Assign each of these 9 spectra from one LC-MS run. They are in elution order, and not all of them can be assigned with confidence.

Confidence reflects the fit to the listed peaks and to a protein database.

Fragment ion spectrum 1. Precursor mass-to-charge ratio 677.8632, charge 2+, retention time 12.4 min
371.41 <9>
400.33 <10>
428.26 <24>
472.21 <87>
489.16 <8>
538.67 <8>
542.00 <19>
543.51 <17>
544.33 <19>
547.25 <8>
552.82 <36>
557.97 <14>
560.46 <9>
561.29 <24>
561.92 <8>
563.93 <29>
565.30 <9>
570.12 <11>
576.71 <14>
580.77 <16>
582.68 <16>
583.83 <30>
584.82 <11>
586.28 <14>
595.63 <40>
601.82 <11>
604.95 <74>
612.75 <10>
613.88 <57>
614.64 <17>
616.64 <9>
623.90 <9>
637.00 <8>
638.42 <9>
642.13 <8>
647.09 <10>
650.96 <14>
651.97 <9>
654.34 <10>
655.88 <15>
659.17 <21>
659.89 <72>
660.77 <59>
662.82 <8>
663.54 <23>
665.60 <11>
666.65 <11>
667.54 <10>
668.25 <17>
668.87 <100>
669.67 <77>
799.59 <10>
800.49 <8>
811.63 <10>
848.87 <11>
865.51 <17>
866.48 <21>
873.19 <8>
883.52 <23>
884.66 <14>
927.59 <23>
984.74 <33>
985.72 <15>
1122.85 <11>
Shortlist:
  SRIDQAQKH[+57.0215]SK, probability 25%
  SRIDQAQK[+57.0215]HSK, probability 5%
Localization is not certain.
Peak assignments for the first candidate:
mz,ion
428.26,y3
472.21,b4
547.25,y9-18^2+
604.95,b10^2+
654.34,b6-17
668.87,precursor-18^2+
799.59,b7
865.51,y7-18
866.48,y7-17
883.52,y7
884.66,y7 iso1
927.59,b8

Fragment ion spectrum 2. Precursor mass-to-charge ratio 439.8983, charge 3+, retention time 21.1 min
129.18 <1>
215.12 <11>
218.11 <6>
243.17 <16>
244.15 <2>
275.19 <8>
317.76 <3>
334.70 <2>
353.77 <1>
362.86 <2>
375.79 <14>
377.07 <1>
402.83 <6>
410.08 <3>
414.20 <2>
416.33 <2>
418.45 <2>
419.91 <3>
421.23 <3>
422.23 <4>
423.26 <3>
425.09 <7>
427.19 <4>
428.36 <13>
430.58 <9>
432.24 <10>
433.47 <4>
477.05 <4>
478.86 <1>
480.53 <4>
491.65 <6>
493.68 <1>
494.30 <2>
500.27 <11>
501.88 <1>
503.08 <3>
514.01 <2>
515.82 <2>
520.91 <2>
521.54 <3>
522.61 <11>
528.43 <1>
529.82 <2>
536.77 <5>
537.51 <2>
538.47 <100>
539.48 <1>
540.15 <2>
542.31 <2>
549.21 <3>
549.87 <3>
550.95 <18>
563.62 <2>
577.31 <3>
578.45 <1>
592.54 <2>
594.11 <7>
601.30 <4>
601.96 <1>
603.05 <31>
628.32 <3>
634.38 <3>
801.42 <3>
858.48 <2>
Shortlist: no reliable match

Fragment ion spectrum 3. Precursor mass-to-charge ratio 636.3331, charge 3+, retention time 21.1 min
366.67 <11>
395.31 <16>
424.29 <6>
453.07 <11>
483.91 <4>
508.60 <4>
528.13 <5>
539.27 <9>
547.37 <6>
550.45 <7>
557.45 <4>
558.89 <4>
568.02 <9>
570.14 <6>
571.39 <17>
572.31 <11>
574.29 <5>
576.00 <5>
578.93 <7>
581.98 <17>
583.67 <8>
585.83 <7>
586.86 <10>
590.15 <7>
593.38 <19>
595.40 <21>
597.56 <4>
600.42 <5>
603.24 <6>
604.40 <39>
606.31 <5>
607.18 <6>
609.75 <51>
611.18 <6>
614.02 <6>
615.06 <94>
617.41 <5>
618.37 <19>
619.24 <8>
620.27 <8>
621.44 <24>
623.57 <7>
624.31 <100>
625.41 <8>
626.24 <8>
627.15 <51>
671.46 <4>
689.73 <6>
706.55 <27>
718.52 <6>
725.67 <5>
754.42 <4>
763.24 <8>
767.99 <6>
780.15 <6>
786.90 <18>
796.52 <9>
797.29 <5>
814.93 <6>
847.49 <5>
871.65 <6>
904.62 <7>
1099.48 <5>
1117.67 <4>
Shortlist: no peptide assigned

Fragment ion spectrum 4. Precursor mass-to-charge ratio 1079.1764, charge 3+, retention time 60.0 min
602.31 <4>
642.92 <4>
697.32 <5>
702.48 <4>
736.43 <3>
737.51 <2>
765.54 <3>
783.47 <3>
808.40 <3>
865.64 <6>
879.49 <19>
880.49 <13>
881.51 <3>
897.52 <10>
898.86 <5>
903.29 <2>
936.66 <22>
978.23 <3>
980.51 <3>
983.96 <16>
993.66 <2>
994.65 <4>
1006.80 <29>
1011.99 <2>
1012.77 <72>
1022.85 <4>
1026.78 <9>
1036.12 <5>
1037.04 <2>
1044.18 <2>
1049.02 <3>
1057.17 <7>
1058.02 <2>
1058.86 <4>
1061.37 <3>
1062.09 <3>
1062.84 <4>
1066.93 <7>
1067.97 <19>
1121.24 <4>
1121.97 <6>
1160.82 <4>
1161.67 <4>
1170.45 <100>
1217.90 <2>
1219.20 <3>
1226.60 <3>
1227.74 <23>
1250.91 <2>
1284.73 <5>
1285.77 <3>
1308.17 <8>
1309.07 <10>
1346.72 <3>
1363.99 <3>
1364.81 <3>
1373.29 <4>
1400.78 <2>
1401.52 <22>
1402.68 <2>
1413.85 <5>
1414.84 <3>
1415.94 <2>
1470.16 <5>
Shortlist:
  EAPHGQYNPPTGDGSLSIEGFSKENQGVYR isolated at M+1, probability 85%
From protein: Myomesin-3 (Myom3, A2ABU4)
Peak assignments:
mz,ion
736.43,y6
783.47,b7
865.64,y7
879.49,b8-18
897.52,b8
994.65,b9
1121.24,y21^2+
1227.74,y10
1284.73,y11
1285.77,y11 iso1
1308.17,y24^2+
1346.72,b13-18
1364.81,b13
1400.78,y26^2+
1413.85,y12
1414.84,y12 iso1

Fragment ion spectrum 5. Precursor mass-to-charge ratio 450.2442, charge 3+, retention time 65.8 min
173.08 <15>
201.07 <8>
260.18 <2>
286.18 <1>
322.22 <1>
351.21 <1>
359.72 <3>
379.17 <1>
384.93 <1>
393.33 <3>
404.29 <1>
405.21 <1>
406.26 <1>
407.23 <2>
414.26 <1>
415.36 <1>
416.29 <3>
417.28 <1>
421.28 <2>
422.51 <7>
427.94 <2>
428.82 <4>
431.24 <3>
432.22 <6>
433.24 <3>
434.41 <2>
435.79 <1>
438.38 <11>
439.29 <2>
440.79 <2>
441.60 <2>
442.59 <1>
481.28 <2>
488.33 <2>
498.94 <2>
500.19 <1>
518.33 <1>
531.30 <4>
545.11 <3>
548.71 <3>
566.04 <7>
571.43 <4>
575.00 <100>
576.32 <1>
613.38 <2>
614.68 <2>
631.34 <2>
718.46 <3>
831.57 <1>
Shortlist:
  MKELESDIAK[+57.0215]K, probability 15%
  FIQELSGSSPKR, probability 15%
Peak assignments for the first candidate:
mz,ion
173.08,y4^3+

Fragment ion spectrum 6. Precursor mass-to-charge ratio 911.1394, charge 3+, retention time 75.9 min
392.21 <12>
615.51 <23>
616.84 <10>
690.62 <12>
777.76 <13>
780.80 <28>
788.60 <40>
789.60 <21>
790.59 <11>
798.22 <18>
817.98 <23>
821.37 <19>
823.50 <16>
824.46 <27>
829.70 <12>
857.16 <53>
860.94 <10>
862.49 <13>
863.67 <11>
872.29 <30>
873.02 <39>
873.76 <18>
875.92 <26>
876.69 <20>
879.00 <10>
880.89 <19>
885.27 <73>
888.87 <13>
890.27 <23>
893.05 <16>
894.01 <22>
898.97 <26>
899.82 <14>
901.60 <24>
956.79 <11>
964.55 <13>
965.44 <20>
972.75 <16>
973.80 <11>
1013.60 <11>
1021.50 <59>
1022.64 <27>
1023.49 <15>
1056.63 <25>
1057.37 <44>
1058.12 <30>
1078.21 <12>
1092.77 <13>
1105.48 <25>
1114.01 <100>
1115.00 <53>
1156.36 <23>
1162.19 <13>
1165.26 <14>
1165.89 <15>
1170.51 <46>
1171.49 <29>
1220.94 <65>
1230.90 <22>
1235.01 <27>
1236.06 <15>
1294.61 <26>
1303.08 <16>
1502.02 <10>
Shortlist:
  DFELNALNARIEDEQ[+0.9840]ALGSQLQKK, probability 35%
  DFELNALNARIEDEQALGSQLQKK isolated at M+1, probability 25%
  DFELN[+0.9840]ALNARIEDEQALGSQLQKK, probability 20%
  DFELNALN[+0.9840]ARIEDEQALGSQLQKK, probability 10%
From protein: Myosin-7 (Myh7, Q91Z83)
Peak assignments for the first candidate:
mz,ion
392.21,b3
788.60,y7
789.60,y7 iso1
880.89,b15^2+
901.60,y8
965.44,y17^2+
972.75,b17^2+ or y9
1021.50,y18^2+
1057.37,y19^2+
1114.01,y20^2+
1165.26,b21^2+
1170.51,y21^2+
1230.90,y11
1235.01,y22^2+

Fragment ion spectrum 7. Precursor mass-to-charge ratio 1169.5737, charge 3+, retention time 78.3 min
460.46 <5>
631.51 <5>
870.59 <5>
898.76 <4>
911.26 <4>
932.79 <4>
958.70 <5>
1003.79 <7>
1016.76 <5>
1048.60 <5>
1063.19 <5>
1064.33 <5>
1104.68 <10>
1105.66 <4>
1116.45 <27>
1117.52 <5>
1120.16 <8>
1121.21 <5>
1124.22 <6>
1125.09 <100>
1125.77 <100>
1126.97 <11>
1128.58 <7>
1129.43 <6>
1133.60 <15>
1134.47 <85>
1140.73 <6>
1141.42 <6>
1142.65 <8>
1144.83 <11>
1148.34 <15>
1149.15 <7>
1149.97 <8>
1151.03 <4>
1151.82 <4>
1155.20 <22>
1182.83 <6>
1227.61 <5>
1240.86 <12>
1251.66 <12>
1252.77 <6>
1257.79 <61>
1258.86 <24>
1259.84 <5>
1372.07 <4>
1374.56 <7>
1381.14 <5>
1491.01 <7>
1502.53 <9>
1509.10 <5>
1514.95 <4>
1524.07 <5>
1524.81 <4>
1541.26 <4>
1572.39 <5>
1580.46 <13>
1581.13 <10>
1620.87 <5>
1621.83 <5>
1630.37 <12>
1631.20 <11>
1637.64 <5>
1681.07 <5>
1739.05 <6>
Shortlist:
  VFLKGDELQNIPGEQ[+0.9840]VTEEQFTDEQGNIVTK, probability 40%
  VFLKGDELQN[+0.9840]IPGEQVTEEQFTDEQGNIVTK, probability 35%
  VFLKGDELQ[+0.9840]NIPGEQVTEEQFTDEQGNIVTK, probability 10%
  VFLKGDELQNIPGEQVTEEQ[+0.9840]FTDEQGNIVTK, probability 5%
Localization is not certain.
From protein: Isoform Mu7 of Ankyrin-1 (Ank1, Q02357-7)
Peak assignments for the first candidate:
mz,ion
460.46,y4
631.51,y6
1003.79,y9
1048.60,y18^2+
1104.68,y10
1105.66,y10 iso1
1125.77,y20^2+
1128.58,b20^2+
1144.83,b10
1240.86,b11-17
1251.66,y11
1257.79,b11
1258.86,b11 iso1
1581.13,b28^2+
1620.87,y14-17
1621.83,y14-17 iso1
1630.37,b29^2+
1681.07,b30^2+
1739.05,y15

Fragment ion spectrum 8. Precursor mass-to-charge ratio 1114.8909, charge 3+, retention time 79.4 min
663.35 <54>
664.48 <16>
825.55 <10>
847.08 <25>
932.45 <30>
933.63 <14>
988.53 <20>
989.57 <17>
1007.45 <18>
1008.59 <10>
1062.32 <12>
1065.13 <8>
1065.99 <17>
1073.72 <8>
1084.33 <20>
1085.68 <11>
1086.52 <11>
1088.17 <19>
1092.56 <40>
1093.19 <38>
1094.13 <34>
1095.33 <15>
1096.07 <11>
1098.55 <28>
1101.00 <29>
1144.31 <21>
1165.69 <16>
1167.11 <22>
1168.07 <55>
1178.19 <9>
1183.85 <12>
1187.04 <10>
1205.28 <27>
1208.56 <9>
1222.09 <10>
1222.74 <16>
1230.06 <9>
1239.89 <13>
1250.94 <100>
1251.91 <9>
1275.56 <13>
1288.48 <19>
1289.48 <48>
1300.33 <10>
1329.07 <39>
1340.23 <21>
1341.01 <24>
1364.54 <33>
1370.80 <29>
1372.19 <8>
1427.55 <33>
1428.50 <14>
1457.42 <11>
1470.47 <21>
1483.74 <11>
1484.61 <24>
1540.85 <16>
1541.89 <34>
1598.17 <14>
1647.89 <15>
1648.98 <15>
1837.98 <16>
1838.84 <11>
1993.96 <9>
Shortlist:
  VC[+57.0215]AVNAAGVGPFSEPSDFYKAADPIDPPGPPAK isolated at M+1, probability 85%
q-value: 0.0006
From protein: Titin (Ttn, A2ASS6)
Peak assignments:
mz,ion
663.35,y7
664.48,y7 iso1
988.53,y10
1086.52,y11-17
1222.09,y23^2+
1250.94,y24^2+
1300.33,y25^2+
1329.07,y26^2+
1340.23,b26^2+
1364.54,y27^2+
1541.89,y31^2+
1598.17,b32^2+

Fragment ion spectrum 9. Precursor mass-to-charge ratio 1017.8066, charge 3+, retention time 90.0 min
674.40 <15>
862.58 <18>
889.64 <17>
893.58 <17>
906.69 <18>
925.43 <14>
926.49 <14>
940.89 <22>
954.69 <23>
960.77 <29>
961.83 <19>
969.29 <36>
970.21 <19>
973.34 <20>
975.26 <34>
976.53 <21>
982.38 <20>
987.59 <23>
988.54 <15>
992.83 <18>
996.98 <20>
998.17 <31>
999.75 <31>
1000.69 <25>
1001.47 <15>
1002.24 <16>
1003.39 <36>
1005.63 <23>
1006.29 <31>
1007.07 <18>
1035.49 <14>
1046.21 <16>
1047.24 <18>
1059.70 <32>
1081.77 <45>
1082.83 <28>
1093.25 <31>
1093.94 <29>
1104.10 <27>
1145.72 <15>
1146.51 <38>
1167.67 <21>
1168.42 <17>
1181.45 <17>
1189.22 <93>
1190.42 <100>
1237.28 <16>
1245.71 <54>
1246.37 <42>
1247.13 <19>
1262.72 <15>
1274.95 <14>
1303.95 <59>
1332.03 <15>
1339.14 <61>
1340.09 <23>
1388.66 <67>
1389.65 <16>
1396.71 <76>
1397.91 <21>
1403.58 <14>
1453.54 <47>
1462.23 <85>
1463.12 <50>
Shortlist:
  KMDADLSQ[+0.9840]LQTEVEEAVQEC[+57.0215]RNAEEK, probability 45%
  KMDADLSQLQ[+0.9840]TEVEEAVQEC[+57.0215]RNAEEK, probability 30%
  KMDADLSQLQTEVEEAVQEC[+57.0215]RNAEEK isolated at M+1, probability 5%
  KMDADLSQLQTEVEEAVQ[+0.9840]EC[+57.0215]RNAEEK, probability 5%
From protein: Myosin-7 (Myh7, Q91Z83)
Peak assignments for the first candidate:
mz,ion
674.40,b6
960.77,y16^2+
975.26,y25^3+
1003.39,b9
1035.49,y8
1081.77,y18^2+
1246.37,y21^2+
1303.95,y22^2+
1339.14,y23^2+
1388.66,b24^2+
1396.71,y24^2+
1453.54,b25^2+
1462.23,y25^2+

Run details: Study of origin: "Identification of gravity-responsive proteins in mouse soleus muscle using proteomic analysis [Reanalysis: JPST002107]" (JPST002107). The sample derives from Mus musculus. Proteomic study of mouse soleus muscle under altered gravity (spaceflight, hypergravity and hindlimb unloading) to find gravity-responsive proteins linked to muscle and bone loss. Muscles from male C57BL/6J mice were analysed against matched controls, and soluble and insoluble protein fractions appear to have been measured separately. Digestion: trypsin. How were the spectra acquired? On LTQ Orbitrap Elite, using CID. Low-resolution MS/MS; allow 0.5 m/z on fragment masses.